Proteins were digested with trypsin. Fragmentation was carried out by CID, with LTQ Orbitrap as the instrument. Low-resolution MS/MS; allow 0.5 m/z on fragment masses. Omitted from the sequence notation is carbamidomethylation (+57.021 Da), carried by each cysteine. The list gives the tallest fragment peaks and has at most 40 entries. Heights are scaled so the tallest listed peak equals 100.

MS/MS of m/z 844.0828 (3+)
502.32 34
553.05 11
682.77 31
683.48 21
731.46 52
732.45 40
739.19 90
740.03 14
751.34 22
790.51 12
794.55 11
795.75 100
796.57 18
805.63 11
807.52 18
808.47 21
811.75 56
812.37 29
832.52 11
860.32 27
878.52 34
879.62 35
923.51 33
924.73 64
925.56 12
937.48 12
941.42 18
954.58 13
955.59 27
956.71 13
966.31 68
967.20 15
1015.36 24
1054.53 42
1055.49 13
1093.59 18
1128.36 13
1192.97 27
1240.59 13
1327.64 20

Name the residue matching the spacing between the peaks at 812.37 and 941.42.
A difference of 129.05 is observed; it matches glutamate (E), residue mass 129.04.

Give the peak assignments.
502.32  y4
553.05  b9^2
682.77  b11^2
731.46  b6-H2O
739.19  b12^2
795.75  b13^2 or b19^3
811.75  prec-H3PO4^3
812.37  y6
860.32  b14^2
878.52  b7
924.73  b15^2
941.42  y7
966.31  b16-H3PO4^2
1015.36  b16^2
1054.53  y8
1055.49  y8 M+1
1128.36  b18^2
1192.97  b19^2

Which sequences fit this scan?
ICKPLHELIMQLLEET(ph)PEEK, secure

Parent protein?
Platelet-activating factor acetylhydrolase IB subunit alpha2 (Pafah1b2, Q61206), residues 205 to 224.